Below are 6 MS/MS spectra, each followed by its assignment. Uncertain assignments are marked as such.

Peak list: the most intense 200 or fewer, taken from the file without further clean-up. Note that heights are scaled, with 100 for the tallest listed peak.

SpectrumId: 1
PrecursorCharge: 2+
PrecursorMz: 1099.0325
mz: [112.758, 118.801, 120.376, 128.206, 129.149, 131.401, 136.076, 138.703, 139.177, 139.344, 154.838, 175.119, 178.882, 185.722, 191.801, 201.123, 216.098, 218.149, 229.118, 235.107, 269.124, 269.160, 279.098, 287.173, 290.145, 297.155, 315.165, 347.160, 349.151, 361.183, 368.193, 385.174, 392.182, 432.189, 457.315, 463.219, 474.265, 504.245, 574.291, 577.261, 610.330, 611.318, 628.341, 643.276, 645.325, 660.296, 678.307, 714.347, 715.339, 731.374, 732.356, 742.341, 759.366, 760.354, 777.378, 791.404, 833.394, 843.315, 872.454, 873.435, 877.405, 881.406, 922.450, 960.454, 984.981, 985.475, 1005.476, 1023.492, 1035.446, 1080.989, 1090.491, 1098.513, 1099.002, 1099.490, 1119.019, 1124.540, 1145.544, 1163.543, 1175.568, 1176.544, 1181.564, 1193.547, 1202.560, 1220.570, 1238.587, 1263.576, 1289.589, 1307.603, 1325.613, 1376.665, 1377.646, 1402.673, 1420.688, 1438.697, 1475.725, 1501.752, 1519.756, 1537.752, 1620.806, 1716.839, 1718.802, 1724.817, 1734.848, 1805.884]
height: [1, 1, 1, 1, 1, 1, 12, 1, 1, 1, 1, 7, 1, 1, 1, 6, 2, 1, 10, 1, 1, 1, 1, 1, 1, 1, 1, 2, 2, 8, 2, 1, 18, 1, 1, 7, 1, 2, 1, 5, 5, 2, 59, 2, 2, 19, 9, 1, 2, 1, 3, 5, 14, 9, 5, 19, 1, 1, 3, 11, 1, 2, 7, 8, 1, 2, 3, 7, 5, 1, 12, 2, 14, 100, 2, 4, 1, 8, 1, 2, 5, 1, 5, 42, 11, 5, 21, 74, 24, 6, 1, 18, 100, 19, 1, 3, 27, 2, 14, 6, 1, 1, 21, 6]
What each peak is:
175.12	y1
290.15	y2
361.18	y3
474.27	y4
628.34	y6
791.40	y7
922.45	y8
1023.49	y9
1163.54	y11
1220.57	y12
1307.60	y13
1420.69	y14
1519.76	y15
1620.81	y16
1734.85	y17
1805.88	y18
984.98	y19 2+
229.12	b2
392.18	b3
463.22	b4
577.26	b5
678.31	b6
777.38	b7
610.33	y6-H2O
611.32	y6-NH3
1005.48	y9-H2O
1145.54	y11-H2O
1202.56	y12-H2O
1289.59	y13-H2O
1402.67	y14-H2O
1501.75	y15-H2O
1716.84	y17-H2O
660.30	b6-H2O
759.37	b7-H2O
760.35	b7-NH3
872.45	b8-H2O
873.44	b8-NH3
201.12	a2
216.10	internal-NT
235.11	internal-YA
297.16	internal-NTV-H2O
315.17	internal-NTV
349.15	internal-YAN
136.08	Y immonium
985.48	y19 2+ M+1
Candidate peptides:
- DLYANTVLSGGT(-h2o)TMYPGIADR (prob. 0.35)
- DLYANTVLS(-h2o)GGTTMYPGIADR (prob. 0.20)
Observed mass: 2196.050 Da

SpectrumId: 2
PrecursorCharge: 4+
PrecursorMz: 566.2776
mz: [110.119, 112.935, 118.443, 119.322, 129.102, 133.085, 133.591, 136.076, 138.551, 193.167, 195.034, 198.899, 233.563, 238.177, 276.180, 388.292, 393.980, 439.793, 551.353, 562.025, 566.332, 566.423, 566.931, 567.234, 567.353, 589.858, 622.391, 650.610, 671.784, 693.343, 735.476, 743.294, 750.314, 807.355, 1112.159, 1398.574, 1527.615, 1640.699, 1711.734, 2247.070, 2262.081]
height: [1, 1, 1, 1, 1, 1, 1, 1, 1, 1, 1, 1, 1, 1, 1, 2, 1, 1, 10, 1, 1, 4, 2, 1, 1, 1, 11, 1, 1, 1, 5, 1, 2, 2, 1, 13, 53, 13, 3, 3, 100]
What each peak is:
388.29	y3
551.35	y4
276.18	y4 2+
622.39	y5
735.48	y6
1398.57	b12
1527.62	b13
1640.70	b14
1711.73	b15
129.10	y1-H2O
562.03	precursor-NH3 4+
2262.08	precursor
136.08	Y immonium
Candidate peptides:
- ADLEMQIESLTEELAYLKK + a calcium ion in place of two protons (+37.947 Da) (site open) (prob. 0.40)
Observed mass: 2261.081 Da

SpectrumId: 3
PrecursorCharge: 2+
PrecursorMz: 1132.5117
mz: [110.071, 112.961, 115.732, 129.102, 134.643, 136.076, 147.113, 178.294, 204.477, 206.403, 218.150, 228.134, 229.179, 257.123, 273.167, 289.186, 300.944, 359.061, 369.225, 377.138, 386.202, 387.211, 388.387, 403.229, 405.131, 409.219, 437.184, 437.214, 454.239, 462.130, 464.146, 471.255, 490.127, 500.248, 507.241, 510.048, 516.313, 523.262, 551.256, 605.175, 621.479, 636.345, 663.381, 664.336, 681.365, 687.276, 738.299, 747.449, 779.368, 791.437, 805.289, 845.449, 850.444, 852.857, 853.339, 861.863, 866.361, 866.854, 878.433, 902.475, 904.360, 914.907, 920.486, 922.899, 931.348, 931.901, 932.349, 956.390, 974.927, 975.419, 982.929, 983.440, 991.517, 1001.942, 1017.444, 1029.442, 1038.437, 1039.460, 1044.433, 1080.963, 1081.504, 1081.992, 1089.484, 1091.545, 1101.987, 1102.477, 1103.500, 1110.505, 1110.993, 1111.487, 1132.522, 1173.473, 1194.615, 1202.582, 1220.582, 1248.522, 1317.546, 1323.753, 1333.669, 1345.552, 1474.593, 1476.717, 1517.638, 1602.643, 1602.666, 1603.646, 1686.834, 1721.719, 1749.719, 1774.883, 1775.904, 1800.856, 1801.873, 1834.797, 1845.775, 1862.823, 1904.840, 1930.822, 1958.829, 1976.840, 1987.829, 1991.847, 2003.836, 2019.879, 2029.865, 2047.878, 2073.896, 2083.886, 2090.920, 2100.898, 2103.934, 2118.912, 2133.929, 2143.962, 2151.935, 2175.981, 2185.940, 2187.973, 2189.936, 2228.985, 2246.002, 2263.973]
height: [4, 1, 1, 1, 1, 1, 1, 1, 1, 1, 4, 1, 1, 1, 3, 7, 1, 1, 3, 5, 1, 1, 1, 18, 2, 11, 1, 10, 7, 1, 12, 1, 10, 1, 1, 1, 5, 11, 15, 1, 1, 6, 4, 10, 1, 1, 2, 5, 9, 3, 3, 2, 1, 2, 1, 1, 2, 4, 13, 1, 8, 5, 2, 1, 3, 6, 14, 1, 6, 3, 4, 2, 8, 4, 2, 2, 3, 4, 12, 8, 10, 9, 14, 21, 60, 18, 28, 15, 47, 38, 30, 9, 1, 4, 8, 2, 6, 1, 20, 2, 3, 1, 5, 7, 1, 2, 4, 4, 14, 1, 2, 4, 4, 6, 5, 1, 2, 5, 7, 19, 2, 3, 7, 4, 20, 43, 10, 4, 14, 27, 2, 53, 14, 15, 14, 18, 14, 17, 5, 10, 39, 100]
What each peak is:
147.11	y1
218.15	y2
289.19	y3
403.23	y4
516.31	y5
663.38	y6
791.44	y7
920.49	y8
1091.55	y10
1220.58	y11
1333.67	y12
982.93	y17 2+
437.21	b4
551.26	b5
664.34	b6
931.35	b8
1044.43	b9
1173.47	b10
129.10	y1-H2O
386.20	y4-NH3
902.48	y8-H2O
1202.58	y11-H2O
2100.90	b19-NH3
409.22	a4
523.26	a5
636.35	a6
257.12	internal-NAA
110.07	H immonium
Candidate peptides:
- LGEHNIDVLEGNEQFINAAK and an iron(III) ion in place of three protons (+52.911 Da), position not fixed by the fragments (prob. 0.90)
Observed mass: 2263.009 Da

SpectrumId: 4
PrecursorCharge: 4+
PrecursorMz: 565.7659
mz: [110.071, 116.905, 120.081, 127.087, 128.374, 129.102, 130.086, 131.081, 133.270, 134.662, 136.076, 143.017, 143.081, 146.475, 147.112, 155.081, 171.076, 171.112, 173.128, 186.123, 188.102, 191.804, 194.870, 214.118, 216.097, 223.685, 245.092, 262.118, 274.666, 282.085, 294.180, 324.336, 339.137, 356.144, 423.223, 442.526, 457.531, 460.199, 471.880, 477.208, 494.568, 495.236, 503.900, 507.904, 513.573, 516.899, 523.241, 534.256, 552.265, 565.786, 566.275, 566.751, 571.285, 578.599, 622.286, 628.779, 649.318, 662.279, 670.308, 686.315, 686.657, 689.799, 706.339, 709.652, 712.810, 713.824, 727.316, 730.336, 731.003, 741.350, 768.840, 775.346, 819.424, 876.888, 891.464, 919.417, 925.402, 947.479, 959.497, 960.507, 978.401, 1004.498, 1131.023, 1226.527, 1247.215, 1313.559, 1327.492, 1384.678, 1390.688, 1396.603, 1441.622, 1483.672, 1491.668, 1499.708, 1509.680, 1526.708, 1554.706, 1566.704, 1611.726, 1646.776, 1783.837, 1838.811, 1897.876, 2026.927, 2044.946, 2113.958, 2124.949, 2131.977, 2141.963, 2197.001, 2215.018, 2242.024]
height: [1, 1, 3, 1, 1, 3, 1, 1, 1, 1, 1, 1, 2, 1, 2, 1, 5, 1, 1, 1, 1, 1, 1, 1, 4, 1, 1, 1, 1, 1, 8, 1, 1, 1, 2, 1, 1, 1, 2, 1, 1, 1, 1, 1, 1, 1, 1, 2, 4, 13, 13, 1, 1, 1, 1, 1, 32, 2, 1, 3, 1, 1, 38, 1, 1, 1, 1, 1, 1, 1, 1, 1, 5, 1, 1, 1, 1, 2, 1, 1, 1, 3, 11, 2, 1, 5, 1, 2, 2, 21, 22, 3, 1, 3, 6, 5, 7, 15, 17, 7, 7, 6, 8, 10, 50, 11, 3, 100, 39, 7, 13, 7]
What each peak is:
147.11	y1
294.18	y2
423.22	y3
552.27	y4
649.32	y5
706.34	y6
819.42	y7
947.48	y9
1004.50	y10
571.29	y11 2+
1384.68	y13
1499.71	y14
1646.78	y15
1783.84	y16
1897.88	y17
2044.95	y18
2131.98	y19
216.10	b2
477.21	b4
628.78	b10 2+
1313.56	b11
457.53	b12 3+
1441.62	b13
1554.71	b14
1611.73	b15
919.42	b17 2+
129.10	y1-H2O
130.09	y1-NH3
534.26	y4-H2O
741.35	y14-H2O 2+
2026.93	y18-H2O
188.10	a2
1526.71	a14
127.09	internal-GP-CO
155.08	internal-GP
171.11	internal-LG
262.12	internal-FN
356.14	internal-PEE
110.07	H immonium
120.08	F immonium
Candidate peptides:
- (cam)-ASFNHFDKDHGGALGPEEFK (prob. 0.85)
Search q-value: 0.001; Observed mass: 2259.034 Da

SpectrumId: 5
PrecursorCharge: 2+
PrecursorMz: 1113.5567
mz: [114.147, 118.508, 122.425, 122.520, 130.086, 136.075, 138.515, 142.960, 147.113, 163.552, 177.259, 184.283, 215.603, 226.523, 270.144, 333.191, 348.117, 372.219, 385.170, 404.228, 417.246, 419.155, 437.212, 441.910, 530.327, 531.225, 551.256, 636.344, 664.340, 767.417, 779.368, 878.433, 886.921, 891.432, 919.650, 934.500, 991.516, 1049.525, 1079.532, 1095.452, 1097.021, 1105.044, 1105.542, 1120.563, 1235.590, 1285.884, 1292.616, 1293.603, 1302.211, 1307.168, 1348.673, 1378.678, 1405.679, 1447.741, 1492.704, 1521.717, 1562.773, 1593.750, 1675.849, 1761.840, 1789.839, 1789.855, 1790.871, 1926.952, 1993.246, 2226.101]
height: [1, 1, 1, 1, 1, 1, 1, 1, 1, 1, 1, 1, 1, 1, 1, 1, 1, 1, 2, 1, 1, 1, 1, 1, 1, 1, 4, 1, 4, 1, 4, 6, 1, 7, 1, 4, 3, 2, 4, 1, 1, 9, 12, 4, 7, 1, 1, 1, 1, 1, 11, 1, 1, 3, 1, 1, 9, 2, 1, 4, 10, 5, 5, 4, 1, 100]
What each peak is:
147.11	y1
1562.77	y14
1675.85	y15
1926.95	y17
437.21	b4
551.26	b5
664.34	b6
130.09	y1-NH3
1789.86	b16-H2O
636.34	a6
1105.04	precursor-NH3 2+
2226.10	precursor
1105.54	precursor-NH3 2+ M+1
1790.87	b16-H2O M+1
Candidate peptides:
- LGEHNINVLE(me)GNEQFVNSAK (prob. 0.15)
- LGEHNINVLEGNE(me)QFVNSAK (prob. 0.15)
Observed mass: 2225.099 Da

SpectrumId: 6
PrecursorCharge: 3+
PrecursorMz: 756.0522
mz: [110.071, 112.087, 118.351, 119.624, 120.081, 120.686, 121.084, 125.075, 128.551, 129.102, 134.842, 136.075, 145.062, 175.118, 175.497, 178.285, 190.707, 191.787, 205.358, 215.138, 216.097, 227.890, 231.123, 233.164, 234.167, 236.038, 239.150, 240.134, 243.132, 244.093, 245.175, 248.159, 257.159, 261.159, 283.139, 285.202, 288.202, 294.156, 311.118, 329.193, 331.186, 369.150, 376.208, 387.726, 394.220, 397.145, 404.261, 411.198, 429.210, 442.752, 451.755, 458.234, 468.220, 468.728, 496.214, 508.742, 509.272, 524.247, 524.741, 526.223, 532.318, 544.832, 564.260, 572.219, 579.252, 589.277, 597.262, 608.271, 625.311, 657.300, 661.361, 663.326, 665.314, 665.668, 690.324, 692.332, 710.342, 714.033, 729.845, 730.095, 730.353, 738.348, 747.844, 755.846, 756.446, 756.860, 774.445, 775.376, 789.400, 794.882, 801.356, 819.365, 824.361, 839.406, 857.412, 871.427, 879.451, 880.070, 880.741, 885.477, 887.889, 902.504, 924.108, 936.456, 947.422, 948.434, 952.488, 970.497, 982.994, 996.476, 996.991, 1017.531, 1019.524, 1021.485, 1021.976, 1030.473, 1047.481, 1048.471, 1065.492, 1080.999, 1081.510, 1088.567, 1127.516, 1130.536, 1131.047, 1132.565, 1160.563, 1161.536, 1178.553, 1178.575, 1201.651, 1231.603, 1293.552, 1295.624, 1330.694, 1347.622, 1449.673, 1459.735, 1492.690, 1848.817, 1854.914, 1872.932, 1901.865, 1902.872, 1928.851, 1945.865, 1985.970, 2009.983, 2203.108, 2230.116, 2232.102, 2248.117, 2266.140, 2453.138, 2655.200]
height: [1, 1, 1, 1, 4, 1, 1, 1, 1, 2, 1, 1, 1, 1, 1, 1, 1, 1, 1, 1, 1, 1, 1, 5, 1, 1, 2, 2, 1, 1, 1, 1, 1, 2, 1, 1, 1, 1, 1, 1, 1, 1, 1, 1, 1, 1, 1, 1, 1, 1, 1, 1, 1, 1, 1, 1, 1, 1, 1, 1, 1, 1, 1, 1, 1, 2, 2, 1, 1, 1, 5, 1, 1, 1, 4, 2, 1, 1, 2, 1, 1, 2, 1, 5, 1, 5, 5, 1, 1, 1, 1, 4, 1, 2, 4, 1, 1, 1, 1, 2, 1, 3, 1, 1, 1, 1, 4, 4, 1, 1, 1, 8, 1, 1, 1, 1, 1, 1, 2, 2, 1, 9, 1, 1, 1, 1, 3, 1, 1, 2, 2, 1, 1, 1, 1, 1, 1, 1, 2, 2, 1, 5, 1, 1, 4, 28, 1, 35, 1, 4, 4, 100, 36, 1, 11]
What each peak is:
175.12	y1
404.26	y3
532.32	y4
661.36	y5
331.19	y5 2+
774.45	y6
387.73	y6 2+
902.50	y7
451.76	y7 2+
1017.53	y8
509.27	y8 2+
1088.57	y9
1201.65	y10
1330.69	y11
1459.74	y12
879.45	y15 2+
1872.93	y16
2009.98	y17
257.16	b2
394.22	b3
936.46	b8
468.73	b8 2+
1065.49	b9
1178.58	b10
625.31	b11 2+
1492.69	b13
285.20	y2-H2O
885.48	y7-NH3
442.75	y7-H2O 2+
1854.91	y16-H2O
996.99	y17-NH3 2+
239.15	b2-H2O
240.13	b2-NH3
120.08	b2-H2O 2+
376.21	b3-H2O
690.32	b6-H2O
789.40	b7-H2O
1047.48	b9-H2O
1048.47	b9-NH3
524.25	b9-H2O 2+
524.74	b9-NH3 2+
1160.56	b10-H2O
1231.60	b11-H2O
1347.62	b12-NH3
794.88	b14-NH3 2+
2266.14	precursor
110.07	H immonium
112.09	R-NH3 immonium
Candidate peptides:
- QKHS(fo)QAVEELADQLEQTKR (prob. 0.85)
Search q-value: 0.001; Observed mass: 2265.135 Da

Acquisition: Organism of origin: Mus musculus. Enzyme: trypsin. The mass spectrometer was Orbitrap Fusion Lumos. Multiply charged fragments may be listed at their singly charged m/z, since the data were charge-deconvoluted.